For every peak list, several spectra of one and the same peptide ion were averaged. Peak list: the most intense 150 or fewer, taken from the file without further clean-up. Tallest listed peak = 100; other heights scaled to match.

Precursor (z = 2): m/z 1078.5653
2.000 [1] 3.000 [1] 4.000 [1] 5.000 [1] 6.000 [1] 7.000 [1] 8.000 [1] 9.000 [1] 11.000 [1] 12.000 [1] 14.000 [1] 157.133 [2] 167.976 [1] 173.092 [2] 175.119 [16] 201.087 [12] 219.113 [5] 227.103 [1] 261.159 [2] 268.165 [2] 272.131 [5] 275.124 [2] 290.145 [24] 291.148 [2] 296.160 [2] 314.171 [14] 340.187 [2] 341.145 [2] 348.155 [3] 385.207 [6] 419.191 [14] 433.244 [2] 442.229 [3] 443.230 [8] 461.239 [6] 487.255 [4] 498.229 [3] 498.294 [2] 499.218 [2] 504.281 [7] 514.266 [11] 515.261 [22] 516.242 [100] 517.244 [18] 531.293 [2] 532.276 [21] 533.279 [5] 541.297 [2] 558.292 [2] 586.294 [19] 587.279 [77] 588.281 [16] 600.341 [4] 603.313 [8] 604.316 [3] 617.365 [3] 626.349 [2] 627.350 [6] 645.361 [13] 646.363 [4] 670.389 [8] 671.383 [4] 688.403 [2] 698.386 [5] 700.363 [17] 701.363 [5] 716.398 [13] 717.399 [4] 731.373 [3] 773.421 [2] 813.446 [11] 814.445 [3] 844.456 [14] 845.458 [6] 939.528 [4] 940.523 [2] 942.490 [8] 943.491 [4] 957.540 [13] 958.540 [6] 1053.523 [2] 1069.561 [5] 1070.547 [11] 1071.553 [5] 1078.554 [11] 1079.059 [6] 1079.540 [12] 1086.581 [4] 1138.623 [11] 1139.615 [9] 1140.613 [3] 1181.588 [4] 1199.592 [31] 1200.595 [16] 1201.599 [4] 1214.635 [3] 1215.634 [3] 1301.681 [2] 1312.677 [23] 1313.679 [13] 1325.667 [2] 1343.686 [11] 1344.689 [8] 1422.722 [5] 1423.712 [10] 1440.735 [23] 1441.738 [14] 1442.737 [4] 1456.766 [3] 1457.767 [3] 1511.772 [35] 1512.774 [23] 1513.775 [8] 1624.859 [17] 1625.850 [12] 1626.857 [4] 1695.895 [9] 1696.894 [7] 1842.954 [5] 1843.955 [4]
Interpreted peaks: 175.119 y1 +R, 290.145 y2 +N[+0.9840], 419.191 y3 +E, 516.242 y4 +P, 587.279 y5 +A, 700.363 y6 +I, 813.446 y7 +L, 942.490 y8 +E, 1070.547 y9 +Q, 1199.592 y10 +E, 1312.677 y11 +I, 1440.735 y12 +Q, 1511.772 y13 +A, 1624.859 y14 +L, 1695.895 y15 +A, 1842.954 y16 +F, 201.087 b2 +EA, 314.171 b3 +I, 461.239 b4 +F, 532.276 b5 +A, 645.361 b6 +L, 716.398 b7 +A, 844.456 b8 +Q, 957.540 b9 +I, 1086.581 b10 +E, 1214.635 b11 +Q, 1343.686 b12 +E, 1456.766 b13 +L, 272.131 y2-H2O, 498.229 y4-H2O, 499.218 y4-NH3, 1053.523 y9-NH3, 1181.588 y10-H2O, 1422.722 y12-H2O, 1423.712 y12-NH3, 296.160 b3-H2O, 443.230 b4-H2O, 514.266 b5-H2O, 627.350 b6-H2O, 698.386 b7-H2O, 939.528 b9-H2O, 1325.667 b12-H2O, 173.092 a2, 433.244 a4, 504.281 a5, 617.365 a6, 688.403 a7, 1069.561 precursor-H2O²⁺, 1078.554 precursor²⁺, 219.113 internal FA, 227.103 internal PE, 261.159 internal IF, 442.229 internal AQIE, 291.148 y2 M+1, 517.244 y4 M+1, 533.279 b5 M+1, 588.281 y5 M+1, 646.363 b6 M+1, 701.363 y6 M+1, 717.399 b7 M+1, 814.445 y7 M+1, 845.458 b8 M+1, 940.523 b9-H2O M+1, 943.491 y8 M+1, 958.540 b9 M+1, 1071.553 y9 M+1, 1079.059 precursor²⁺ M+1, 1200.595 y10 M+1, 1201.599 y10 M+2, 1215.634 b11 M+1, 1313.679 y11 M+1, 1344.689 b12 M+1, 1441.738 y12 M+1, 1442.737 y12 M+2, 1457.767 b13 M+1, 1512.774 y13 M+1, 1513.775 y13 M+2, 1625.850 y14 M+1, 1626.857 y14 M+2, 1696.894 y15 M+1, 1843.955 y16 M+1
Interpretation: EAIFALAQIEQELIAPEN[+0.9840]R, 0.99
Modifications: deamidation on N18 | Formula: C96H154N24O32 | Calculated mass: 2155.1161 Da | Backbone bonds with an ion: 17 of 18 | Residues whose order the peaks leave open: E1-A2

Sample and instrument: The sample is from Escherichia coli. Tandem mass spectra were obtained by HCD.